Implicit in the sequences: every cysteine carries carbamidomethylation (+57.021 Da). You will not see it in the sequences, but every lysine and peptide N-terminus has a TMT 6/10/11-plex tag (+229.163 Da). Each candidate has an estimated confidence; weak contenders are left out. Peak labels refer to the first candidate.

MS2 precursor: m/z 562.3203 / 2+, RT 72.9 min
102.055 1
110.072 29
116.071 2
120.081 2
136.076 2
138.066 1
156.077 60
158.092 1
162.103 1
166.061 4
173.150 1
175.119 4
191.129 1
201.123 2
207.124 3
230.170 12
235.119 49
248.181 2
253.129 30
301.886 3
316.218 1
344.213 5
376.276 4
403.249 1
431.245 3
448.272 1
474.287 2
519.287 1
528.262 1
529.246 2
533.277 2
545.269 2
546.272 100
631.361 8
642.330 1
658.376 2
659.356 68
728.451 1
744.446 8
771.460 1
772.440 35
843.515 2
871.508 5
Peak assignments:
  156.08 y_1 +H
  253.13 y_2 +P
  344.21 b_1 +N
  431.25 b_2 +S
  546.27 b_3 +D
  659.36 b_4 +I
  772.44 b_5 +I
  871.51 b_6 +V
  138.07 y_1-H2O
  235.12 y_2-H2O
  528.26 b_3-H2O
  529.25 b_3-NH3
  642.33 b_4-NH3
  316.22 a_1
  403.25 a_2
  631.36 a_4
  744.45 a_5
  843.52 a_6
  110.07 Imm-H
  230.17 whole tag
Peptide call: NSDIIVPH
Reliability: 99%
Alternative assignments: none in contention
Calculated mass: 1122.6236 Da
Error: +2.2 ppm
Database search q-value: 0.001
From protein: Titin (Ttn, A2ASS6)
Residues: 1598-1605
Organism: Mus musculus
Order not fixed by the main ion series: none

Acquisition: This one is from Mus musculus. Sample conditions: material: heart; mixed conditions: sexes and strains or genotypes in one TMT set; fraction: 3. Proteins were cut into peptides with trypsin. Fragmentation by HCD; spectra measured on Q Exactive HF.